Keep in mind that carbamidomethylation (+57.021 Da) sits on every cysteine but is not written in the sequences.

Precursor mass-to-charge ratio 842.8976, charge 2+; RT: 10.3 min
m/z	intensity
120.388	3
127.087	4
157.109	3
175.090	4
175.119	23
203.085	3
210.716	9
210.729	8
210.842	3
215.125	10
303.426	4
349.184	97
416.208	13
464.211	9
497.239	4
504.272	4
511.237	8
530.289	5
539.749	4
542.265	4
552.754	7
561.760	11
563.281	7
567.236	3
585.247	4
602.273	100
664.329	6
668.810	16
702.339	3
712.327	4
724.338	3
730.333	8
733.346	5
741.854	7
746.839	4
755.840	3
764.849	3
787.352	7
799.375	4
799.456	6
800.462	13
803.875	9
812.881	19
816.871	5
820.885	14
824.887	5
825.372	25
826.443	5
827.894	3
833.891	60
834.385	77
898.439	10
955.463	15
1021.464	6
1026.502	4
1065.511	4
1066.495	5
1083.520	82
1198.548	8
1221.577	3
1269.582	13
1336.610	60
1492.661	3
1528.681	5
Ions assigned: 175.119 = y1 +R; 349.184 = y3 +SS; 464.211 = y4 +D; 563.281 = y5 +V; 664.329 = y6 +T; 898.439 = y8 +PH; 955.463 = y9 +G; 1026.502 = y10 +A; 1083.520 = y11 +G; 542.265 = y11 2+; 1198.548 = y12 +D; 1269.582 = y13 +A; 741.854 = y15 2+ +GR; 203.085 = b2 +AM; 416.208 = b4 +GR; 602.273 = b6 +AD; 730.333 = b8 +GA; 787.352 = b9 +G; 1021.464 = b11 +PH; 511.237 = b11 2+; 561.760 = b12 2+ +T; 1221.577 = b13 +V; 1336.610 = b14 +D; 668.810 = b14 2+; 712.327 = b15 2+ +S; 755.840 = b16 2+ +S; 157.109 = y1-H2O; 1065.511 = y11-H2O; 1066.495 = y11-NH3; 733.346 = y15-NH3 2+; 585.247 = b6-NH3; 552.754 = b12-H2O 2+; 1492.661 = b16-H2O; 746.839 = b16-H2O 2+; 175.090 = a2; 702.339 = a8; 833.891 = precursor-H2O 2+; 834.385 = precursor-NH3 2+
Top candidate: AMGRADGAGPHTVDSSR, 0.99
Modified residues: none; Bonds covered: 13 of 16; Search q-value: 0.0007; Species: Candidatus Nitrospira

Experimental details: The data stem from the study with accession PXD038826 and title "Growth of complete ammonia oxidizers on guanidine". Sample source (organism): Candidatus Nitrospira inopinata. The digesting enzyme was trypsin. Precursors were fragmented using HCD; instrument: Q Exactive HF.